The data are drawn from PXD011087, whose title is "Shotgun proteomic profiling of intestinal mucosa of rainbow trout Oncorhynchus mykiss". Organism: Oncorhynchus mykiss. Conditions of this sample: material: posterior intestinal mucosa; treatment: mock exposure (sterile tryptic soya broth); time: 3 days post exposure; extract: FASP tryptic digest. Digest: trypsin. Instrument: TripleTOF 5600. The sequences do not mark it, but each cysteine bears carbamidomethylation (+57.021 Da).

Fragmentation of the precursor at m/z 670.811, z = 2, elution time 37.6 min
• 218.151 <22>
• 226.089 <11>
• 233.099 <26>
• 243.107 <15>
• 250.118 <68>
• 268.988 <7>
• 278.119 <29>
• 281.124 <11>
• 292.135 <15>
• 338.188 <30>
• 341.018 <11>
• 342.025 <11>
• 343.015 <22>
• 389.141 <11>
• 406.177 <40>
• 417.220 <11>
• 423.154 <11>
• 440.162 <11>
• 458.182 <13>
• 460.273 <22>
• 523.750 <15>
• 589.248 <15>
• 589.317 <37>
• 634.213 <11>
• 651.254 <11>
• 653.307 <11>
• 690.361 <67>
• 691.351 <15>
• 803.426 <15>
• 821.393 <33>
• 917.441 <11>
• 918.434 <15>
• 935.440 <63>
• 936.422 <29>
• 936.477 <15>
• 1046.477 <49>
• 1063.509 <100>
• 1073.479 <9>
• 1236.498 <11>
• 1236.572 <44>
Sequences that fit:
- NYQNMTEIEAK | 99%
Mods: none
Chemical formula: C56H89N15O21S
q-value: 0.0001
Neutral mass: 1339.607 Da
What each peak is: 218.151 (y2 +AK); 460.273 (y4 +IE); 589.317 (y5 +E); 690.361 (y6 +T); 821.393 (y7 +M); 935.440 (y8 +N); 1063.509 (y9 +Q); 406.177 (b3 +NYQ); 651.254 (b5 +NM); 917.441 (y8-H2O); 918.434 (y8-NH3); 1046.477 (y9-NH3); 523.750 (y9-NH3++); 389.141 (b3-NH3); 250.118 (a2); 243.107 (int(QN))